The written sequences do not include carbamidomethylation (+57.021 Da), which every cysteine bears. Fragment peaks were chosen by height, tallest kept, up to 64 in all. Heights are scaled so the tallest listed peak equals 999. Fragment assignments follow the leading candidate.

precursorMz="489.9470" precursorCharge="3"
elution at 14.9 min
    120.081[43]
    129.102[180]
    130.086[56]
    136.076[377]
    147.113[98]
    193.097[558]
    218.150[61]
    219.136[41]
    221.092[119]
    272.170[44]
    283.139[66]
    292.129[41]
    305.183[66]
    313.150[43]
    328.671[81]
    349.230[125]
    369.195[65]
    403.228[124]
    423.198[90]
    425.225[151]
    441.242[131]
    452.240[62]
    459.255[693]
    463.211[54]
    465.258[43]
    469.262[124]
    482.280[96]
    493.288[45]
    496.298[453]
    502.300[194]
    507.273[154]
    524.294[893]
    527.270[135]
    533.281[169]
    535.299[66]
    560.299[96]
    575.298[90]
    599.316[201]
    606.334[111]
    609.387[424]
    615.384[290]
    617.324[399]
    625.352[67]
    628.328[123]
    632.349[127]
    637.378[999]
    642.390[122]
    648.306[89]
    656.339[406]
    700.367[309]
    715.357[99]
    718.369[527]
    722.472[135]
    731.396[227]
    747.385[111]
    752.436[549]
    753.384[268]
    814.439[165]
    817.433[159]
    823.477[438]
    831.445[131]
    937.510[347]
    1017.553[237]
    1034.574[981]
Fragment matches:
m/z 129.10: y1-H2O
m/z 130.09: y1-NH3
m/z 147.11: y1
m/z 305.18: y3
m/z 313.15: int GTPG
m/z 425.23: b4
m/z 441.24: y5-H2O
m/z 459.26: y5
m/z 496.30: a5
m/z 524.29: b5
m/z 560.30: y6
m/z 599.32: y7-H2O
m/z 609.39: a6
m/z 617.32: y7
m/z 637.38: b6
m/z 700.37: y8-H2O
m/z 718.37: y8
Assignment: GRPNVLITGTPGTGK (confidence 99%)
Modified residues: none | Formula: C63H110N20O20 | Theoretical neutral mass: 1466.8205 Da | Precursor mass error: -0.9 ppm | Intensity explained: 41% | Taxon: Chlamydomonas reinhardtii | Residues the ladder does not order: G1-N4, P11-G12, T13-G14
Looks chimeric with: GYVDPNAHLVNAAK, 3+, precursor 490.26. Ions: y2 218.15, b2 221.09, y4 403.23, y5 502.30, y6 615.38, y7 752.44, y8 823.48, y10 1034.57

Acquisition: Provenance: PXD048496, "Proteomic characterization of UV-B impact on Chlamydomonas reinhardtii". The sample material stems from Chlamydomonas reinhardtii. Cells disrupted with glass beads; membrane-enriched pellet solubilized in SDS/Laemmli, stacked in NuPAGE gel, in-gel trypsin digestion; nanoLC-MS/MS on a C18 column with 120-min gradient, Q Exactive HF, label-free. Recorded for this sample: material: cells, membrane-enriched pellet; treatment: control (UV-B blocked); time: 16 h; medium: High Salt Medium. The sample was digested using trypsin. The mass spectrometer was Q Exactive HF.